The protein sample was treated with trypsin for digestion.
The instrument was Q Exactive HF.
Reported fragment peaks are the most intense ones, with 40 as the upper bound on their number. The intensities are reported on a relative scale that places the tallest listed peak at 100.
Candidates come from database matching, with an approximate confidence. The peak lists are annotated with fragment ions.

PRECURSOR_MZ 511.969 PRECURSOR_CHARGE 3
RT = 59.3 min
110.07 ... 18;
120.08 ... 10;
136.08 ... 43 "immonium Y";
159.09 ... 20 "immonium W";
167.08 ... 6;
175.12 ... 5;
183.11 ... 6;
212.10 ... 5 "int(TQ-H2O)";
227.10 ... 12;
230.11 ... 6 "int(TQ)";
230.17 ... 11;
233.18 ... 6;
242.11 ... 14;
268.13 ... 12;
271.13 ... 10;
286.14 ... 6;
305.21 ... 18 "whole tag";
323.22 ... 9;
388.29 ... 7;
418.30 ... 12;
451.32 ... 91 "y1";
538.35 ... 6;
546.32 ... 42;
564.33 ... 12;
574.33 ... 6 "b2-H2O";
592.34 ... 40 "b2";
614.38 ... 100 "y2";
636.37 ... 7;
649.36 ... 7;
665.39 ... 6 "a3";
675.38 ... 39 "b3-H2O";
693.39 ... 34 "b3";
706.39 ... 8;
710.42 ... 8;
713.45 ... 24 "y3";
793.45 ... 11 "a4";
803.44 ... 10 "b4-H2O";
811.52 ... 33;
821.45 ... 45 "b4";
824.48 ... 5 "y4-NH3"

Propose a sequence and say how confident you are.
(tmtpro)-TWTQVYK(tmtpro)
Posterior probability: 99%

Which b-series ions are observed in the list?
b2, b3 and b4.

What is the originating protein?
DNA topoisomerase 2 (Top2b, A0A8I5Y7L4), residues 939 to 945.

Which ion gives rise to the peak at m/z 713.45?
m/z: 713.45 | Ion: y3 | Description: the last 3 residues (VYK), charge 1+